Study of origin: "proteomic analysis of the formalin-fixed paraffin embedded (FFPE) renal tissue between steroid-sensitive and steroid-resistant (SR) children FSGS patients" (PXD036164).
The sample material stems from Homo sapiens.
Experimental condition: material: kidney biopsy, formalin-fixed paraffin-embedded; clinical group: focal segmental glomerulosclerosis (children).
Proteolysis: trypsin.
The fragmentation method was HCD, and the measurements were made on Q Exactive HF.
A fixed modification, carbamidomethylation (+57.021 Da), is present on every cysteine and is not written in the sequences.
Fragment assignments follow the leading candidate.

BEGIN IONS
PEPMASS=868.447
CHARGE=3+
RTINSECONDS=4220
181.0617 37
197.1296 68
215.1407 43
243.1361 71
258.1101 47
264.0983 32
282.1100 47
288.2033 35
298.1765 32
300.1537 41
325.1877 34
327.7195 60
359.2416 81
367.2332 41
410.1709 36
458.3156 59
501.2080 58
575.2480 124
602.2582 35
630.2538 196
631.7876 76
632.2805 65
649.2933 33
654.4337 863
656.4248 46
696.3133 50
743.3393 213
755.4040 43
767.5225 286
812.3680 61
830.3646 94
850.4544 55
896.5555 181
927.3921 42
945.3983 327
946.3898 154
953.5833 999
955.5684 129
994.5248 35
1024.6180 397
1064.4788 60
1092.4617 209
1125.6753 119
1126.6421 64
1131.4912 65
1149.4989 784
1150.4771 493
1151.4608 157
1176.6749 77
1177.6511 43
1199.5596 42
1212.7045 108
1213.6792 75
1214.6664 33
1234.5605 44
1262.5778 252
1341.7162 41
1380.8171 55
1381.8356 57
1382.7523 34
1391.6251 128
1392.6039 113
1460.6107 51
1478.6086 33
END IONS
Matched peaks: 288.20 = y2 +IR; 359.24 = y3 +A; 458.32 = y4 +V; 654.43 = y6 +PV; 327.72 = y6^2; 767.52 = y7 +I; 896.56 = y8 +E; 953.58 = y9 +G; 1024.62 = y10 +A; 1125.68 = y11 +T; 1212.70 = y12 +S; 1341.72 = y13 +E; 501.21 = b4; 630.25 = b5 +E; 743.34 = b6 +L; 830.36 = b7 +S; 945.40 = b8 +D; 1092.46 = b9 +F; 1149.50 = b10 +G; 575.25 = b10^2; 1262.58 = b11 +L; 631.79 = b11^2; 1391.63 = b12 +E; 696.31 = b12^2; 812.37 = b7-H2O; 927.39 = b8-H2O; 1131.49 = b10-H2O; 1460.61 = b13-H2O; 1064.48 = b20-H2O^2; 602.26 = a5; 197.13 = int(PV); 215.14 = int(EL-CO); 243.14 = int(EL); 258.11 = int(AGE); 367.23 = int(PVVA)
First choice: [Formyl]-TFSHELSDFGLESTAGEIPVVAIR
Conf.: 65%
Alternative assignments: TFS[Formyl]HELSDFGLESTAGEIPVVAIR (5%); T[Formyl]FSHELSDFGLESTAGEIPVVAIR (5%)